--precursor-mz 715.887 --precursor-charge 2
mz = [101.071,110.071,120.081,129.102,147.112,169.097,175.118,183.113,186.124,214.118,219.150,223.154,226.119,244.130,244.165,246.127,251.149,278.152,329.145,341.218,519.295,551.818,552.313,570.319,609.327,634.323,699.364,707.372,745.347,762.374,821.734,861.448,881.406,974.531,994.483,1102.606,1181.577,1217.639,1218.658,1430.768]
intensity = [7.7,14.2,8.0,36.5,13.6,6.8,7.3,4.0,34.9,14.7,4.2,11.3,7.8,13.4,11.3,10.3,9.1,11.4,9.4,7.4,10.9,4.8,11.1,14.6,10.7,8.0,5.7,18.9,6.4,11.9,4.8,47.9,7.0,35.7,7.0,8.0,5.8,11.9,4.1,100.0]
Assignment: NVDKLVQDLQMK
Assignment confidence: near certain, 99%
Also possible: none found
Backbone bonds with an ion: 9 of 11 | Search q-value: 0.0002 | Order not shown by the fragments: N1-V2, L9-Q10
Explained peaks:
m/z 1430.768: precursor+
m/z 861.448: y7+
m/z 129.102: y1-H2O+
m/z 974.531: y8+
m/z 186.124: a2+
m/z 707.372: precursor-NH3++
m/z 214.118: b2+
m/z 570.319: b5+
m/z 147.112: y1+
m/z 244.130: int DK
m/z 762.374: y6+
m/z 278.152: y2+
m/z 552.313: b5-H2O+
m/z 519.295: y4+
m/z 609.327: y10++
m/z 329.145: b3+
m/z 634.323: y5+
m/z 101.071: immonium Q
m/z 341.218: int LVQ
m/z 745.347: y6-NH3+
m/z 551.818: y9++

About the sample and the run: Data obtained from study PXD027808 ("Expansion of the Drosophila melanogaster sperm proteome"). The sample is from Drosophila melanogaster. Sample conditions: strain: w1118; material: sperm from seminal vesicles; time: 7 days old; medium: cornmeal medium. Digestion of the proteins employed trypsin. Acquisition instrument: Q Exactive.